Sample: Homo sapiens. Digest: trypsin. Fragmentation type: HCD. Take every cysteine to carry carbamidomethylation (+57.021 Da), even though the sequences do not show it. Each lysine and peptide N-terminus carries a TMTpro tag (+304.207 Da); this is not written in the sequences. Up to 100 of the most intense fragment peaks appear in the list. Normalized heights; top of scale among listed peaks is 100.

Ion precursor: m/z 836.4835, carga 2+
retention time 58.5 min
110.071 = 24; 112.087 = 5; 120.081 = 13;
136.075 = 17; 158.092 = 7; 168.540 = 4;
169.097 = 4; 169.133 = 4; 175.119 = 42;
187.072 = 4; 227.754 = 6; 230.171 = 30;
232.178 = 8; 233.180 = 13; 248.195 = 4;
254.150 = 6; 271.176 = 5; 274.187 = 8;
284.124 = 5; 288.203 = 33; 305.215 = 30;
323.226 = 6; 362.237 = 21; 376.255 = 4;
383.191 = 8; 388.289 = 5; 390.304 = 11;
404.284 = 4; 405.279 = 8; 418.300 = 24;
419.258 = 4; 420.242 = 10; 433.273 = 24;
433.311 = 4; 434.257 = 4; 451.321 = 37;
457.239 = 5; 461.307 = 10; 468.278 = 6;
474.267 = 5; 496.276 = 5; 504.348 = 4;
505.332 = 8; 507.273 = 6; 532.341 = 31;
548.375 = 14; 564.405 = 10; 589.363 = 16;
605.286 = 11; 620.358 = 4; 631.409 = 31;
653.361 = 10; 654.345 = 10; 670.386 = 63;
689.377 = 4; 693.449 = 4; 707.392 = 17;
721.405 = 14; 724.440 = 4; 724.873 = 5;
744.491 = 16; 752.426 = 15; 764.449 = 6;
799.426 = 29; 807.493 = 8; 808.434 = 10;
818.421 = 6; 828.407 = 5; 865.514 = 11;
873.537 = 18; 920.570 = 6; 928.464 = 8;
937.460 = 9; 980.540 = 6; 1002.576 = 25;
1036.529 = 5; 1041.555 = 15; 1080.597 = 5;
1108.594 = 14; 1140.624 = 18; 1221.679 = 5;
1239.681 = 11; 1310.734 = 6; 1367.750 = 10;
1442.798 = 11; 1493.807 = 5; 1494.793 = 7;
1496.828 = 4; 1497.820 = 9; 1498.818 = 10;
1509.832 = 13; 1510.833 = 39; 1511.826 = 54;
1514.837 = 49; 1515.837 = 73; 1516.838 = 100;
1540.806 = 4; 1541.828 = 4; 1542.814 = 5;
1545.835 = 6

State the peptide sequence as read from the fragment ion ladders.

With a charge of 2+, the precursor at m/z 836.4835 amounts to 1670.952 Da as a neutral molecule.

Stepping through the y ions from the C-terminus, beginning from water plus a proton (19.018):
y1 175.119: +156.101 = R
y2 288.203: +113.084 = L/I
y ion 474.267: +186.064 = a gap, perhaps W, or A + D, or E + G
y ion 670.386: +196.119 = a gap, perhaps P + V
y ion 799.426: +129.040 = E
y ion 928.464: +129.038 = E
y ion 1041.555: +113.091 = L/I
y ion 1140.624: +99.069 = V
y ion 1239.681: +99.057 = V
y ion 1310.734: +71.053 = A
Beyond the last y ion, up to the whole peptide (MH+): 361.23 = G with the terminal +304.21

Start at 1.007 (a proton) and follow the b series from the N-terminus:
b1 362.237: +361.230 = G with the terminal +304.21
b2 433.273: +71.036 = A
b3 532.341: +99.068 = V
b4 631.409: +99.068 = V
b5 744.491: +113.082 = L/I
b6 873.537: +129.046 = E
b7 1002.576: +129.039 = E

Result: GAVVLEE<196.119><186.064>LR, incomplete where a mass is shown. L = Leu or Ile.

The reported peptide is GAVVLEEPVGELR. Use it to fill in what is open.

PV weighs 196.121, for the gap of 196.119.
GE weighs 186.064, for the gap of 186.064.
Its calculated mass is 1670.953 Da, and the precursor gives 1670.952.

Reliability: firm, 99%
What each peak is:
m/z 670.39: y_6
m/z 175.12: y_1
m/z 288.20: y_2
m/z 631.41: b_4
m/z 532.34: b_3
m/z 305.22: whole tag
m/z 799.43: y_7
m/z 1002.58: b_7
m/z 433.27: b_2
m/z 362.24: b_1
m/z 873.54: b_6
m/z 1140.62: y_10
m/z 744.49: b_5
m/z 1041.56: y_9
m/z 1239.68: y_11
m/z 653.36: y_6-NH3
m/z 928.46: y_8
m/z 383.19: internal EPVG
m/z 405.28: a_2
m/z 158.09: y_1-NH3
m/z 254.15: internal PVG
m/z 1310.73: y_12
m/z 457.24: y_4-NH3
m/z 112.09: imm(R-NH3)
m/z 474.27: y_4
m/z 271.18: y_2-NH3
m/z 496.28: internal PVGEL
m/z 1221.68: y_11-H2O
m/z 620.36: y_11++
m/z 504.35: a_3